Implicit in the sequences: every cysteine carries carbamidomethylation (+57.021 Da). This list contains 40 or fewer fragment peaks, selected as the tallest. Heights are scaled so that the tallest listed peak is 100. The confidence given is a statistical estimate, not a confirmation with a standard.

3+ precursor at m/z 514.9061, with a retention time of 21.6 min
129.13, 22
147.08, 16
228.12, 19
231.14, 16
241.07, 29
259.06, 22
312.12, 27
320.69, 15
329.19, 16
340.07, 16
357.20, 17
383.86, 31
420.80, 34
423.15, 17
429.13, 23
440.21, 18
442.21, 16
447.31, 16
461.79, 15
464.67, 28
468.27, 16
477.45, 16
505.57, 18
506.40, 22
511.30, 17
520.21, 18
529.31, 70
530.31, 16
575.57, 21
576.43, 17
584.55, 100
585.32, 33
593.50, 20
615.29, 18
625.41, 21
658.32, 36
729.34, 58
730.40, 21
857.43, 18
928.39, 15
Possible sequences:
* EEVQEAQAESSAHK | almost certain, 99%
Formula: C62H99N19O27
Monoisotopic mass: 1541.6958 Da
Error: +0.4 ppm
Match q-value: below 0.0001
Measured neutral mass: 1541.696 Da
Order taken from the database: Q4-E5, S11-H13
Assigned peaks:
129.13, 22 [y1-H2O]
147.08, 16 [y1]
228.12, 19 [?]
231.14, 16 [a2]
241.07, 29 [b2-H2O]
259.06, 22 [b2]
312.12, 27 [?]
320.69, 15 [?]
329.19, 16 [?]
340.07, 16 [b3-H2O]
357.20, 17 [?]
383.86, 31 [?]
420.80, 34 [?]
423.15, 17 [?]
429.13, 23 [y8²⁺ or y12³⁺]
440.21, 18 [?]
442.21, 16 [y4]
447.31, 16 [?]
461.79, 15 [?]
464.67, 28 [y9²⁺]
468.27, 16 [b4-H2O]
477.45, 16 [?]
505.57, 18 [?]
506.40, 22 [?]
511.30, 17 [y5-H2O]
520.21, 18 [y10-H2O²⁺]
529.31, 70 [y5]
530.31, 16 [y5 M+1]
575.57, 21 [?]
576.43, 17 [?]
584.55, 100 [?]
585.32, 33 [?]
593.50, 20 [y11²⁺]
615.29, 18 [b5]
625.41, 21 [?]
658.32, 36 [y6]
729.34, 58 [y7]
730.40, 21 [y7 M+1]
857.43, 18 [y8]
928.39, 15 [y9]

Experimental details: Enzyme: trypsin. Which instrument and fragmentation? Orbitrap Fusion and HCD. Low-resolution MS/MS; allow 0.5 m/z on fragment masses.